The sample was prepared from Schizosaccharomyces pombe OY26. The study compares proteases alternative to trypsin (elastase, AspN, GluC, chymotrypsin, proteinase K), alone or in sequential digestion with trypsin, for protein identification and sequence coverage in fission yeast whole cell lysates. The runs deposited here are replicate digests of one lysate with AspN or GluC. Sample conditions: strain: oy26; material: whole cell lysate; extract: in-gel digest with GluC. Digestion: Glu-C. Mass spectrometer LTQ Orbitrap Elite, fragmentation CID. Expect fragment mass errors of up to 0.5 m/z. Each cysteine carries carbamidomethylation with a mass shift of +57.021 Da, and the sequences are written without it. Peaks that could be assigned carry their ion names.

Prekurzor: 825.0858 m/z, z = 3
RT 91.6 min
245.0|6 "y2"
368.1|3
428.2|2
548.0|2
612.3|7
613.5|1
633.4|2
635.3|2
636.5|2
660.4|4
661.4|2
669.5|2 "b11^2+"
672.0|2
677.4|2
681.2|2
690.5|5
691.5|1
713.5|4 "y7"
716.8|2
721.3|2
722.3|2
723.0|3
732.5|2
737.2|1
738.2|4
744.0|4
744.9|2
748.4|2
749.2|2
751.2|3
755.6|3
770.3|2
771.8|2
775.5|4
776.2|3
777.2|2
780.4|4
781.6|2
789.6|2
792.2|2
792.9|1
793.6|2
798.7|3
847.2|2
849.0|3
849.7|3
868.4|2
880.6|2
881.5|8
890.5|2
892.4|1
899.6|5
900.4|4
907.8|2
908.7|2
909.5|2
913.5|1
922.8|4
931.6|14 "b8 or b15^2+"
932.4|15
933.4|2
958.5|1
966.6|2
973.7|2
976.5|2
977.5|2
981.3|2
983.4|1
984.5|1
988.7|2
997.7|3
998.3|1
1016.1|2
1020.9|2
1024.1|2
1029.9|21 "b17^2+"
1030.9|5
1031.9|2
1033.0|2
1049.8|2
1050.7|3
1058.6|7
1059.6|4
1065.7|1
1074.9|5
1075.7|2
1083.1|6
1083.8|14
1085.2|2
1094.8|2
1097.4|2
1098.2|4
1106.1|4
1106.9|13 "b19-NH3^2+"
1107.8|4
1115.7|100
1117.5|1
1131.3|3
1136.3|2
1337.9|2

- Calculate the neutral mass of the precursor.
  The expression (m/z − 1.00728) × 3 evaluates to 2472.236 Da.

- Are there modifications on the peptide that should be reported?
  Yes, specifically oxidation on M14.

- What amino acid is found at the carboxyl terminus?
  That is glutamate (E).

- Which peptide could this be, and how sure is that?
  GVRDYVLKYKDYLM(+15.99)TPVGNPE - 0.99